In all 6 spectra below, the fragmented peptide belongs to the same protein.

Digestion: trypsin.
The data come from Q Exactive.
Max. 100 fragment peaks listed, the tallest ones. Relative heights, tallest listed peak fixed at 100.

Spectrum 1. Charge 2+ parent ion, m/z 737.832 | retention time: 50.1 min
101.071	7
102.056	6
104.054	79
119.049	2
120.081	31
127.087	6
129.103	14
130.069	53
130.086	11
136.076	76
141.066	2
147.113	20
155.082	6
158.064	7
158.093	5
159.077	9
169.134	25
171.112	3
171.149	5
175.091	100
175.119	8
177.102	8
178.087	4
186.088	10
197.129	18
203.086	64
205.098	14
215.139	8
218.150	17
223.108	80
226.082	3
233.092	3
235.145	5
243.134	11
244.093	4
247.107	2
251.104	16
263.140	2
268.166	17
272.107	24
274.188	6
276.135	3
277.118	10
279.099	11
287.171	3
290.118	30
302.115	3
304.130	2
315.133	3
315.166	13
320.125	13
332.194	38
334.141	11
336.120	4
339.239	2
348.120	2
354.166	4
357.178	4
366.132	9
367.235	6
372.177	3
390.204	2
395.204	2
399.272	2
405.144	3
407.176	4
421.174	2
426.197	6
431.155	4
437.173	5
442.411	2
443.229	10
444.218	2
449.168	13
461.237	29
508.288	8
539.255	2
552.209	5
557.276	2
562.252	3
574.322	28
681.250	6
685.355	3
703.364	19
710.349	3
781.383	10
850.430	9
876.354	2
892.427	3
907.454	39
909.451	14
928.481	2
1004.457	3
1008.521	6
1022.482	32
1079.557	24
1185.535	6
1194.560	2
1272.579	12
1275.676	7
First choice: MASYDGFELENAK, 99%
Labelled peaks: 102.056 imm(E), 104.054 imm(M), 120.081 imm(F), 129.103 y1-H2O, 130.086 y1-NH3, 136.076 imm(Y), 141.066 AS-H2O internal, 147.113 y1, 158.093 NA-CO internal, 159.077 AS internal, 175.091 a2, 177.102 GF-CO internal, 186.088 NA internal, 203.086 b2, 205.098 GF internal, 215.139 EL-CO internal, 218.150 y2, 223.108 SY-CO internal, 226.082 EN-H2O internal, 233.092 SY-H2O internal, 243.134 EL internal, 244.093 EN internal, 251.104 SY internal, 272.107 b3-H2O, 277.118 FE internal, 279.099 YD internal, 290.118 b3, 315.133 ENA internal, 315.166 y3-NH3, 320.125 DGF internal, 332.194 y3, 334.141 GFE internal, 336.120 YDG internal, 348.120 SYD-H2O internal, 354.166 ELE-H2O internal, 357.178 LEN internal, 366.132 SYD internal, 372.177 ELE internal, 390.204 FEL internal, 443.229 y4-H2O, 449.168 DGFE internal, 461.237 y4, 574.322 y5, 685.355 y6-H2O, 703.364 y6, 850.430 y7, 907.454 y8, 1022.482 y9, 1185.535 y10, 1272.579 y11
Likely also present: VVPVAVQASDIYGR (2+, m/z 737.41): 175.119 y1, 395.204 y3, 508.288 y4, 710.349 y6, 781.383 y7, 909.451 y8, 1079.557 y10, 1275.676 y12

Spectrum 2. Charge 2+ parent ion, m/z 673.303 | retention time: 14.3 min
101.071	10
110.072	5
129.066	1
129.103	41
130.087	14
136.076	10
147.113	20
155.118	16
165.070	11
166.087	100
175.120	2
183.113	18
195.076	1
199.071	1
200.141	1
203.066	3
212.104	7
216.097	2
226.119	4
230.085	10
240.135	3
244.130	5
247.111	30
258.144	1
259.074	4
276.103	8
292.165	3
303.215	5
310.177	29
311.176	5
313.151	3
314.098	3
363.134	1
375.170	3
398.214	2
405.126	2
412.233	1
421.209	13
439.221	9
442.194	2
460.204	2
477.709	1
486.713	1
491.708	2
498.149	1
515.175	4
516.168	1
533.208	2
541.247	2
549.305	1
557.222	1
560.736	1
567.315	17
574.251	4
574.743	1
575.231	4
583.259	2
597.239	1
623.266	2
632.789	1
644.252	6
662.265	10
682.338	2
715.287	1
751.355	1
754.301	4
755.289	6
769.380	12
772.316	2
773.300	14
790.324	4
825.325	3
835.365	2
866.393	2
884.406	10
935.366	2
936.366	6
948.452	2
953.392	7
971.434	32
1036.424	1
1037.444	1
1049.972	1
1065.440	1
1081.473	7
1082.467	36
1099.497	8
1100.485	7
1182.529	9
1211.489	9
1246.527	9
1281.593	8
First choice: VM(+15.99)QSDSDKEYK, 99%
Labelled peaks: 101.071 imm(Q), 129.103 y1-H2O, 130.087 y1-NH3, 136.076 imm(Y), 147.113 y1, 183.113 b2-CH4SO, 247.111 b2, 292.165 y2-H2O, 310.177 y2, 363.134 M(+15.99)QS internal, 375.170 b3, 405.126 SDSD internal, 421.209 y3-H2O, 439.221 y3, 460.204 SDKE internal, 477.709 y8-NH3(2+), 541.247 y9-H2O(2+), 549.305 y4-H2O, 567.315 y4, 682.338 y5, 715.287 b7-CH4SO, 769.380 y6, 866.393 y7-H2O, 884.406 y7, 971.434 y8, 1036.424 b9, 1081.473 y9-H2O, 1082.467 y9-NH3, 1099.497 y9, 1182.529 y10-CH4SO, 1246.527 y10

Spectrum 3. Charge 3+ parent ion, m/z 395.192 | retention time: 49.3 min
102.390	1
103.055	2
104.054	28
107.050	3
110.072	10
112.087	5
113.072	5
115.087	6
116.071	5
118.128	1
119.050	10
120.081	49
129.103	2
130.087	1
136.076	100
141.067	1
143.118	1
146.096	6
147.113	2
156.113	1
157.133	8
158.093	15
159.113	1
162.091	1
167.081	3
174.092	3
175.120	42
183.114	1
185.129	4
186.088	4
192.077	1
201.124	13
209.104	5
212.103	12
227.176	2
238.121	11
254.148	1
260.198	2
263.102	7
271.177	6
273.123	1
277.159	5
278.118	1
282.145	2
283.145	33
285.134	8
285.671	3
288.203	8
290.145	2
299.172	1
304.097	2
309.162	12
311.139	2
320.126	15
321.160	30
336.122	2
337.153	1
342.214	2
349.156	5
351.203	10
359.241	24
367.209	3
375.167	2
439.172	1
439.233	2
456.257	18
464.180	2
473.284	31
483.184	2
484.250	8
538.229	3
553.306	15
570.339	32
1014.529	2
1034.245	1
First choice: YFDGMPNALR, 99%
Labelled peaks: 104.054 imm(M), 112.087 imm(R-NH3), 120.081 imm(F), 136.076 imm(Y), 157.133 AL-CO internal, 158.093 y1-NH3, 175.120 y1, 185.129 AL internal, 186.088 NA internal, 212.103 PN internal, 263.102 FD internal, 271.177 y2-NH3, 277.159 y5-NH3(2+), 283.145 a2, 285.671 y5(2+), 288.203 y2, 299.172 NAL internal, 304.097 DGM internal, 311.139 b2, 320.126 FDG internal, 342.214 y3-NH3, 359.241 y3, 456.257 y4-NH3, 473.284 y4, 483.184 b4, 553.306 y5-NH3, 570.339 y5

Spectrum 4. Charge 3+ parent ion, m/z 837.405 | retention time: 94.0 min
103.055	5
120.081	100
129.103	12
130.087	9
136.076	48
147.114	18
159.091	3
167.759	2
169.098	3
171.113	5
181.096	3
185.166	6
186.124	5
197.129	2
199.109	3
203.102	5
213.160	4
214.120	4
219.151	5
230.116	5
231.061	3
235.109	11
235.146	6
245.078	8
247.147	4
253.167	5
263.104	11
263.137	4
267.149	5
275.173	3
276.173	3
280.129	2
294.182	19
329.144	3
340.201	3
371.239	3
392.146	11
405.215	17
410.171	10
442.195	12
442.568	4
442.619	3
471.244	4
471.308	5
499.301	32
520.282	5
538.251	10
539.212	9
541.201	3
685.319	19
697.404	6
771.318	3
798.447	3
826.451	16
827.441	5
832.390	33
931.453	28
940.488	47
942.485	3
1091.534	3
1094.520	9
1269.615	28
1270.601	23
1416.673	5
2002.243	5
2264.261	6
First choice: IRTQPTENVDDFYVFFDEFK, 99%
Labelled peaks: 120.081 imm(F), 129.103 y1-H2O, 130.087 y1-NH3, 136.076 imm(Y), 147.114 y1, 171.113 PT-CO internal, 181.096 PT-H2O internal, 186.124 b3(2+), 199.109 PT internal, 214.120 NV internal, 219.151 VF-CO internal, 230.116 TQ internal, 231.061 DD internal, 235.109 DF-CO internal, 245.078 DE internal, 247.147 VF internal, 253.167 b2-NH3, 263.104 DF internal, 276.173 y2-H2O, 294.182 y2, 329.144 NVD internal, 340.201 b6-H2O(2+), 371.239 b3, 392.146 FDE internal, 405.215 y3-H2O, 410.171 FFD internal, 442.195 PTEN internal, 471.308 a4, 499.301 b4, 520.282 b9(2+), 538.251 y4, 539.212 FFDE internal, 685.319 y5, 697.404 b6, 798.447 a7, 826.451 b7, 832.390 y6, 931.453 y7, 940.488 b8, 1094.520 y8, 1269.615 b11, 1416.673 b12

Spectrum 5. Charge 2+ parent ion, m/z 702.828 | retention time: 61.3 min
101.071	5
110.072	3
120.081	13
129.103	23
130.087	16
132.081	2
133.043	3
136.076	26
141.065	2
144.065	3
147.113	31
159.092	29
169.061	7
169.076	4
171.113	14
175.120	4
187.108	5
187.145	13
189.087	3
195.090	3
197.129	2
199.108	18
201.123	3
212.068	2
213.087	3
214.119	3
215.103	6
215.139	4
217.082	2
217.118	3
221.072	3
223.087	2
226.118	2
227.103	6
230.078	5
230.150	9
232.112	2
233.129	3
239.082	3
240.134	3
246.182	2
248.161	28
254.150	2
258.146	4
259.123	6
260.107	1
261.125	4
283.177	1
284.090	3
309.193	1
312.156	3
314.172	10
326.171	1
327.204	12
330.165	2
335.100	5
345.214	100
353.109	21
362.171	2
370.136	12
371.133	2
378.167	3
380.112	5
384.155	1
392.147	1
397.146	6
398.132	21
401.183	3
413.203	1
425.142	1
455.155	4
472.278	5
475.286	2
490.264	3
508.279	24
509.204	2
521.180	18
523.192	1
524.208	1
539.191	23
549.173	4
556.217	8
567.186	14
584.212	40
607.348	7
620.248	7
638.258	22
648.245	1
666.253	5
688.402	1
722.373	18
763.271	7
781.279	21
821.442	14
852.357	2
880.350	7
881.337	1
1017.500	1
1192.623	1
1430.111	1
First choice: (-17.03)-QGDNWVDVYPTK, 99%
Labelled peaks: 101.071 imm(Q), 129.103 y1-H2O, 130.087 y1-NH3, 136.076 imm(Y), 141.065 a2, 147.113 y1, 159.092 imm(W), 169.061 b2, 171.113 PT-CO internal, 187.108 VD-CO internal, 199.108 PT internal, 215.103 VD internal, 230.078 DN internal, 230.150 y2-H2O, 233.129 YP-CO internal, 248.161 y2, 261.125 YP internal, 284.090 b3, 314.172 VDV internal, 327.204 y3-H2O, 345.214 y3, 362.171 YPT internal, 370.136 a4, 378.167 DVY internal, 398.132 b4, 401.183 WVD internal, 490.264 y4-H2O, 508.279 y4, 556.217 a5, 567.186 b5-NH3, 584.212 b5, 607.348 y5, 666.253 b6-NH3, 722.373 y6, 781.279 b7-NH3, 821.442 y7, 880.350 b8-NH3

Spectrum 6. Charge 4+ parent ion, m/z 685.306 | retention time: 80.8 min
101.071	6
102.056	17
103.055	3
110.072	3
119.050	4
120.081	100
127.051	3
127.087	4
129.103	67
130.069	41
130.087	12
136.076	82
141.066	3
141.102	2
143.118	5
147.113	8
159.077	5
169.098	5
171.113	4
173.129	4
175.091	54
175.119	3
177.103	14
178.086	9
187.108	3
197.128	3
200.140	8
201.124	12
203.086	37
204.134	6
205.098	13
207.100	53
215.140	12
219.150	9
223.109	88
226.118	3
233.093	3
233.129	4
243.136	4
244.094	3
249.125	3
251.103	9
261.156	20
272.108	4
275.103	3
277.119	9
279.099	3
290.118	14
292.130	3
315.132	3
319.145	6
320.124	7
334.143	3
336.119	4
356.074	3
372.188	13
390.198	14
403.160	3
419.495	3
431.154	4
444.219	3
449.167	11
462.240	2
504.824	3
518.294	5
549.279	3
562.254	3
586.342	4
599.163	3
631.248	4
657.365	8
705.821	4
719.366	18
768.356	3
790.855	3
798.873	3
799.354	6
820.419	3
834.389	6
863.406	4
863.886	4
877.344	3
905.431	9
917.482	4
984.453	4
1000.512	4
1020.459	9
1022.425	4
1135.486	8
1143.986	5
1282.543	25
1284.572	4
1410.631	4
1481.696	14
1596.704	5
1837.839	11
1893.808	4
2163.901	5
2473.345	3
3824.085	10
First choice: MASYDGFELENAKFDDADSNKEGGK, 99%
Labelled peaks: 102.056 imm(E), 120.081 imm(F), 129.103 y1-H2O, 130.087 y1-NH3, 136.076 imm(Y), 141.066 AS-H2O internal, 147.113 y1, 159.077 AS internal, 175.091 a2, 177.103 GF-CO internal, 187.108 y2-NH3, 200.140 AK internal, 203.086 b2, 204.134 y2, 205.098 GF internal, 215.140 EL-CO internal, 223.109 SY-CO internal, 233.093 SY-H2O internal, 243.136 EL internal, 244.094 EN internal, 249.125 FE-CO internal, 251.103 SY internal, 261.156 y3, 272.108 b3-H2O, 277.119 FE internal, 279.099 YD internal, 290.118 b3, 315.132 ENA internal, 320.124 DGF internal, 336.119 YDG internal, 372.188 y4-H2O, 390.198 y4, 444.219 y9-H2O(2+), 449.167 DGFE internal, 518.294 y5, 705.821 y13(2+), 719.366 y7, 834.389 y8, 905.431 y9, 1020.459 y10, 1135.486 y11, 1282.543 y12, 1410.631 y13, 1481.696 y14, 1837.839 y17

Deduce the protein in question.
Flagellar filament outer layer protein FlaA (HMPREF9195_00014, A0AA87NNU0, Treponema medium).

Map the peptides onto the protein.
YFDGMPNALR (65-74), VMQSDSDKEYK (75-85), QGDNWVDVYPTK (96-107), IRTQPTENVDDFYVFFDEFK (195-214), MASYDGFELENAK (221-233), MASYDGFELENAKFDDADSNKEGGK (221-245).

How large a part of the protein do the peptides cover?
78 of 245 amino acid residues (32%).